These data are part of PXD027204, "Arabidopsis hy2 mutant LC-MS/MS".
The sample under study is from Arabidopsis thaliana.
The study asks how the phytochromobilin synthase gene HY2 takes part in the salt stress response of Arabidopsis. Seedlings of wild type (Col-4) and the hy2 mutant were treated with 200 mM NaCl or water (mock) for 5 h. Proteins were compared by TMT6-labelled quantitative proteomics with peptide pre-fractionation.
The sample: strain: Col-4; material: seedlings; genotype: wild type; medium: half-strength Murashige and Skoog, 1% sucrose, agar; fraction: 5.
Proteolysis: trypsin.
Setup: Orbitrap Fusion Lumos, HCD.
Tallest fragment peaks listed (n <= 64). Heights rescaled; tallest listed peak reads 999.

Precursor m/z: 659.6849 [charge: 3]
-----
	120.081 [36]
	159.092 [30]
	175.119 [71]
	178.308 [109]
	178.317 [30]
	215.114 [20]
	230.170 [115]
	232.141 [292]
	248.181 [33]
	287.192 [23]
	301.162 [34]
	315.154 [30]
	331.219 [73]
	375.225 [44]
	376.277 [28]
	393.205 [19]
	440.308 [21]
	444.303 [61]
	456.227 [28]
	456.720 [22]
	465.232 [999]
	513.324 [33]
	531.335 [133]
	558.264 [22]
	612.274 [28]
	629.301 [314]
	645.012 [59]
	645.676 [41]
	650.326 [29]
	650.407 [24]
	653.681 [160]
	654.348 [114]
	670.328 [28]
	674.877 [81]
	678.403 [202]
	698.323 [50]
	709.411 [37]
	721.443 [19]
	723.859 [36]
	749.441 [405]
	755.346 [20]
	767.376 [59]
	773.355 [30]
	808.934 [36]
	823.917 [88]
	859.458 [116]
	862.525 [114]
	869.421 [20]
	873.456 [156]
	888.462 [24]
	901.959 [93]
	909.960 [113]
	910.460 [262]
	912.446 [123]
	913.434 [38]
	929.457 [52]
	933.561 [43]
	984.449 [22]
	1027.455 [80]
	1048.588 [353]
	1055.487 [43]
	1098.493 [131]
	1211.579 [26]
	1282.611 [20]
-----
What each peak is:
y1 +R	175.119
y2 +G	232.141
y6	629.301
y6²⁺	315.154
y7²⁺ +R	393.205
y9 +GS	929.457
y9²⁺	465.232
y11²⁺ +AD	558.264
y13²⁺ +AI	650.326
y14²⁺ +F	723.859
y15²⁺ +S	767.376
y16²⁺ +L	823.917
b1 +(tmt)-T	331.219
b2 +L	444.303
b3 +S	531.335
b4 +F	678.403
b5 +A	749.441
b6 +I	862.525
b7 +A	933.561
b8 +D	1048.588
b11²⁺ +GSR	674.877
b14²⁺ +PGN	808.934
b15²⁺ +E	873.456
b16²⁺ +G	901.959
y2-NH3	215.114
y6-NH3	612.274
y9-H2O²⁺	456.227
y9-NH3²⁺	456.720
y10-NH3	1027.455
y11-NH3	1098.493
y12-NH3	1211.579
y13-NH3	1282.611
b3-H2O	513.324
a4	650.407
a5	721.443
parent-H2O³⁺	653.681
int(GSR)	301.162
immonium F	120.081
whole tag	230.170
Proposed sequence: (tmt)-TLSFAIADGSRPGNEGR
Chance of being right: 99%
Formula: C81[13C]4H138N25[15N]O28
Monoisotopic mass: 1976.0278 Da
Error: +2.5 ppm
Matched intensity: 76%
Cleavages seen: 13 of 16
Order not fixed by the main ion series: G9-S10, P12-N14